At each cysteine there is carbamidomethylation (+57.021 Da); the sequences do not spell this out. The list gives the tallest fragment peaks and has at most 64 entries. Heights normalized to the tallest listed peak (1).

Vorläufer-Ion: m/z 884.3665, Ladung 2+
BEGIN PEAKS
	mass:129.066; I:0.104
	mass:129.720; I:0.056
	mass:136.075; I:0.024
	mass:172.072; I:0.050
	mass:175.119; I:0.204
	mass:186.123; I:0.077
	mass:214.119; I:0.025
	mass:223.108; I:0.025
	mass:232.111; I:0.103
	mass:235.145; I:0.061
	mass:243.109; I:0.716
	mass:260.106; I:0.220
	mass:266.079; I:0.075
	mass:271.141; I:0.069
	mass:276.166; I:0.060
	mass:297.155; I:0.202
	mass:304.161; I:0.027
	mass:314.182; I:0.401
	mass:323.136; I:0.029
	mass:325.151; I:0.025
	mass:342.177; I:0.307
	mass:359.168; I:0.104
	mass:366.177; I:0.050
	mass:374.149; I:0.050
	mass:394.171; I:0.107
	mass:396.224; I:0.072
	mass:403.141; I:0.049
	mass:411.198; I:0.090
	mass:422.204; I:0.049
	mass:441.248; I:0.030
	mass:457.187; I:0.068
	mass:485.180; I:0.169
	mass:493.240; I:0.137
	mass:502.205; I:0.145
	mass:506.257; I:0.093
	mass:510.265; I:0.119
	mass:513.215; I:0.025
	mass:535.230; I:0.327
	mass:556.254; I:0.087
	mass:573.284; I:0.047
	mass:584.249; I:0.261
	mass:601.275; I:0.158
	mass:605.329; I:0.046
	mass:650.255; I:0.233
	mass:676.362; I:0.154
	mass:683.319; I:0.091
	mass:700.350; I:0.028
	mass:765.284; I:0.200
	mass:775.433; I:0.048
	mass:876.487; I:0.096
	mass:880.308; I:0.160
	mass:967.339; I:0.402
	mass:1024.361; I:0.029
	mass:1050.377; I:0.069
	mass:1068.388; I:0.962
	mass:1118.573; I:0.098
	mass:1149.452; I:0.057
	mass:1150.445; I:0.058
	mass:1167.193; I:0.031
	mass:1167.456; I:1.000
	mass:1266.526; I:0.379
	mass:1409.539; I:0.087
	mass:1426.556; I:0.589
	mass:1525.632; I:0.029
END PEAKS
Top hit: AGNVCVVTSDDDCAER
Conf.: near certain
Modified residues: only the fixed ones
Chemical formula: C67H110N22O30S2
Calculated mass: 1766.7200 Da
Precursor mass error: -0.9 ppm
Bond coverage: 13 of 15
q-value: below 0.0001
From protein: Aspartate aminotransferase (NEMVEDRAFT_v1g246662, A7SPW2)
Taxon: Nematostella vectensis
Neutral mass: 1766.718 Da
Stretches of unproven order: A1-G2, C13-A14
Annotated peaks:
y10	1167.456
y9	1068.388
b3	243.109
y12	1426.556
y8	967.339
a4	314.182
y11	1266.526
y4	535.230
b4	342.177
b6-NH3	584.249
y5	650.255
int VC	260.106
y1	175.119
y6	765.284
b5-NH3	485.180
y7	880.308
b6	601.275
b5	502.205
b2	129.066
int VC-CO	232.111
b7-NH3	683.319
y12-NH3	1409.539
int NV-CO	186.123
int GNV	271.141
y9-H2O	1050.377
y10-H2O isotope	1150.445
y10-H2O	1149.452
int NVC	374.149
int GN	172.072
a6	573.284
y13	1525.632
b7	700.350
y2	304.161
int NV	214.119
b4-NH3	325.151

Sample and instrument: Sample: Nematostella vectensis. Enzyme: trypsin. The measurements used Q Exactive as the mass spectrometer and HCD for fragmentation.